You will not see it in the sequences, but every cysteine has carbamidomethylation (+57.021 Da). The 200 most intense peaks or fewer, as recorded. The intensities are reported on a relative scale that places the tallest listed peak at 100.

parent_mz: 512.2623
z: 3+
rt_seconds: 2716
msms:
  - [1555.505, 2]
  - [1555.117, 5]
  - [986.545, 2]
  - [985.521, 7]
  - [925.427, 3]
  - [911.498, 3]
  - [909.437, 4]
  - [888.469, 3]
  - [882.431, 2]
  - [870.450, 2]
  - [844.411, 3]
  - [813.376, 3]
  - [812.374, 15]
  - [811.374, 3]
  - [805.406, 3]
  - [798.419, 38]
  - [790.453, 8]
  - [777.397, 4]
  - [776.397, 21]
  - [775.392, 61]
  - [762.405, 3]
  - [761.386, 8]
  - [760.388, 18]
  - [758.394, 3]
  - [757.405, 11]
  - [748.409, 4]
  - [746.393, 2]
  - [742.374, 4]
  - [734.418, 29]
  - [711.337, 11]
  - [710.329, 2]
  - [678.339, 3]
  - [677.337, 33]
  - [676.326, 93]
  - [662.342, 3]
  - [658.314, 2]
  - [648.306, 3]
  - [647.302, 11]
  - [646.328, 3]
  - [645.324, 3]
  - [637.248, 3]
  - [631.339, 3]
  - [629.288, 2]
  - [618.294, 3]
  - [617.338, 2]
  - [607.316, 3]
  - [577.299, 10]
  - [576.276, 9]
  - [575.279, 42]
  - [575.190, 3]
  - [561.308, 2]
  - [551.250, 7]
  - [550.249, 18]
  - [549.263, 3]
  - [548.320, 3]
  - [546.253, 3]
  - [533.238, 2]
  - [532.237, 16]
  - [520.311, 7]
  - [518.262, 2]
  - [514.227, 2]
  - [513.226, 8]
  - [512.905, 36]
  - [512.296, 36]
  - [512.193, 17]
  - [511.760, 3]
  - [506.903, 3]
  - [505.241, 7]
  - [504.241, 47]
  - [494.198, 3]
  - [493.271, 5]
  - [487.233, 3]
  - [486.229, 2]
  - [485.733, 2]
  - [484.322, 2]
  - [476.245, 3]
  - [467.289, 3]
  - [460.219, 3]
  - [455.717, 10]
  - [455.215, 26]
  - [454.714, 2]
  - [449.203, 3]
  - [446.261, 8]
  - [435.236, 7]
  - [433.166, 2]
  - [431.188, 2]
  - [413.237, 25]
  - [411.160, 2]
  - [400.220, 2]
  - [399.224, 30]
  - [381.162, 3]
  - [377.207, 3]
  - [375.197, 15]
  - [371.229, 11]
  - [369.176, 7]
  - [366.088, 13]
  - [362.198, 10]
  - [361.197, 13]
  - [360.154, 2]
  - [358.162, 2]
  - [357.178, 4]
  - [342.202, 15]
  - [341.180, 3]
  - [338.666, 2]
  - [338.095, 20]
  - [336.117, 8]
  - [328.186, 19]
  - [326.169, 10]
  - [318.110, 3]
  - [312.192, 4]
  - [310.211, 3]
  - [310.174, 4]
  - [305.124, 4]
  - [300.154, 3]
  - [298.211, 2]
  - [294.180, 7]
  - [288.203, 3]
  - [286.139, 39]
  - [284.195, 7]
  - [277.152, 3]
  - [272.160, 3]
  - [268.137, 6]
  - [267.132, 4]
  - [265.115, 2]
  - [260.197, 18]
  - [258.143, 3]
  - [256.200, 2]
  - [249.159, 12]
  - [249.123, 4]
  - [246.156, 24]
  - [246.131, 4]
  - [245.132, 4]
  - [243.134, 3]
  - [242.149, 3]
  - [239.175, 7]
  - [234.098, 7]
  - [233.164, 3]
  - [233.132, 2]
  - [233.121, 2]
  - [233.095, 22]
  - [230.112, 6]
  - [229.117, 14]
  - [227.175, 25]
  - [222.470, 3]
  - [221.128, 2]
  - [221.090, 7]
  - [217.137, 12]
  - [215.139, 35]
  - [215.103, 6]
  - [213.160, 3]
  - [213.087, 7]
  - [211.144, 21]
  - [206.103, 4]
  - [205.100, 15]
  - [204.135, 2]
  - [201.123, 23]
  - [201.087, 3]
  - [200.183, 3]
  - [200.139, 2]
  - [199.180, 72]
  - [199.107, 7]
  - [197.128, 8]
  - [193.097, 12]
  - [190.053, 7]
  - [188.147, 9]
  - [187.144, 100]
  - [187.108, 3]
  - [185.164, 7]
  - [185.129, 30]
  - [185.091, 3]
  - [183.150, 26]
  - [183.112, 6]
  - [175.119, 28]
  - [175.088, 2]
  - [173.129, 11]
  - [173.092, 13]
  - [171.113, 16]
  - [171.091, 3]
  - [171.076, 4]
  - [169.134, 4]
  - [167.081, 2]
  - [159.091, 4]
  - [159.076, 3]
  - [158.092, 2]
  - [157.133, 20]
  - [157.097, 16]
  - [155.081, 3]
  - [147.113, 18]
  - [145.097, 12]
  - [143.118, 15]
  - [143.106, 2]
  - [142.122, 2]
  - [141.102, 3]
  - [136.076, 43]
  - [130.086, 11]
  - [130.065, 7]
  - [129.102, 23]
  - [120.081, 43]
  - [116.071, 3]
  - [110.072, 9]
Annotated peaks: 175.119 = y1 +R, 246.156 = y2 +A, 375.197 = y3 +E, 504.241 = y4 +E, 575.279 = y5 +A, 676.326 = y6 +T, 338.666 = y6 2+, 775.392 = y7 +V, 493.271 = y9 2+ +PI, 215.139 = b2 +TI, 272.160 = b3 +G, 550.249 = b5 +YD, 647.302 = b6 +P, 760.388 = b7 +I, 158.092 = y1-NH3, 486.229 = y4-H2O, 658.314 = y6-H2O, 197.128 = b2-H2O, 532.237 = b5-H2O, 629.288 = b6-H2O, 742.374 = b7-H2O, 187.144 = a2, 310.211 = int. PIV, 326.169 = int. DPI, 336.117 = int. GYD, 449.203 = int. IGYD, 136.076 = imm. Y, 188.147 = a2 13C, 505.241 = y4 13C, 533.238 = b5-H2O 13C, 551.250 = b5 13C, 648.306 = b6 13C, 761.386 = b7 13C, 776.397 = y7 13C, 777.397 = y7 13C2
First choice: TIGYDPIVTAEEAR, 0.99
Chemical formula: C67H107N17O24 | Calculated mass: 1533.7675 Da | Mass error: -1.6 ppm | Explained intensity: 32% | Backbone bonds with an ion: 11 of 13 | Protein match: D-3-phosphoglycerate dehydrogenase (PSYICH_LOCUS5887, A0A9P0CTQ6) | Protein's organism: Psylliodes chrysocephalus | Precursor neutral mass: 1533.765 Da

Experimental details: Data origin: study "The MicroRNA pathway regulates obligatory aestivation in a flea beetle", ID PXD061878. The sample derives from Psylliodes chrysocephalus. Sample conditions: material: whole body, adult females (pool of 4). The enzyme used for digestion was trypsin. These are HCD spectra acquired on Q Exactive.